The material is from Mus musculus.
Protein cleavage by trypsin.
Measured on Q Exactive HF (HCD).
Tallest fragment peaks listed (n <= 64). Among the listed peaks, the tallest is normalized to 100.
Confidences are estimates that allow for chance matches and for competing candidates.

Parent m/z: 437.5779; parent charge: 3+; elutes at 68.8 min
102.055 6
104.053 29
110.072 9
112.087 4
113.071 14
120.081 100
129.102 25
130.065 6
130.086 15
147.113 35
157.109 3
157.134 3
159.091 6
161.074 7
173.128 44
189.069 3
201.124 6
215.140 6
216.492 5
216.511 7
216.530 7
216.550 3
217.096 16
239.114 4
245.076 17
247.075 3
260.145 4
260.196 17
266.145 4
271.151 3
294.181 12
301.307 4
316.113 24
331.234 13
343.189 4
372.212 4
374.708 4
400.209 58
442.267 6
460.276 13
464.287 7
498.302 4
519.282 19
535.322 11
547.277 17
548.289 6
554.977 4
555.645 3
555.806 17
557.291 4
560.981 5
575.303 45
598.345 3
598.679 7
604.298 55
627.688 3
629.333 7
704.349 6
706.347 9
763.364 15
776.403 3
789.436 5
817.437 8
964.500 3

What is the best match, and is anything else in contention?
SLARNSFAGLFK, 0.99

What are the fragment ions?
m/z 112.087: immonium R-NH3
m/z 120.081: immonium F
m/z 129.102: y1-H2O
m/z 130.086: y1-NH3
m/z 147.113: y1
m/z 173.128: a2
m/z 201.124: b2
m/z 294.181: y2
m/z 464.287: y4
m/z 535.322: y5
m/z 555.806: y10(2+)
m/z 629.333: b6
m/z 776.403: b7
Probably co-isolated: RWGFGMDEALK (3+, m/z 437.22): y2 260.196, y3 331.234, b2 343.189, b3 400.209, y4 460.276, b4 547.277, y5 575.303, b5 604.298, y6 706.347, y7 763.364